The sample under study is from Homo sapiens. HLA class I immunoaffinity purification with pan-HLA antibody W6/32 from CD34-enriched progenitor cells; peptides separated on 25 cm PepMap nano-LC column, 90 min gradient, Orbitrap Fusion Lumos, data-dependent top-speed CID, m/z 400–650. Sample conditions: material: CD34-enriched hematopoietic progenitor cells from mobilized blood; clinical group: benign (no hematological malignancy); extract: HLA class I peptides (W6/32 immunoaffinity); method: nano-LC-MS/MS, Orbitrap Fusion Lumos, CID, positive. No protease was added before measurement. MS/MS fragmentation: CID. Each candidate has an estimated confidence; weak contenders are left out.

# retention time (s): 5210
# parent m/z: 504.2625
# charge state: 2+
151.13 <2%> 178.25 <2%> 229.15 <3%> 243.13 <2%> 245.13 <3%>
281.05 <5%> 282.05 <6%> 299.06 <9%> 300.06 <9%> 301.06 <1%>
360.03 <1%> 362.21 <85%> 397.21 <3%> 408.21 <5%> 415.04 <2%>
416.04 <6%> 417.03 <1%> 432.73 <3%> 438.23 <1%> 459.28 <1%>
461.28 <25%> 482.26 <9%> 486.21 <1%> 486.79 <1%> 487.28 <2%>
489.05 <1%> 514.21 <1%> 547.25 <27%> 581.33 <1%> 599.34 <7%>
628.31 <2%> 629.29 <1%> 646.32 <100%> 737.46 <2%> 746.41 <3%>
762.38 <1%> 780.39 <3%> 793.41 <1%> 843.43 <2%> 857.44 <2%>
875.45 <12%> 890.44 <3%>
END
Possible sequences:
* GVQDFVPFV, 0.75
* YNPATVPFV, 0.10
Another sequence also explains some of the peaks.
Matched peaks under the best match: 362.21 (y3), 461.28 (y4), 547.25 (b5), 646.32 (b6), 890.44 (b8), 628.31 (b6-H2O), 629.29 (b6-NH3), 245.13 (int PF)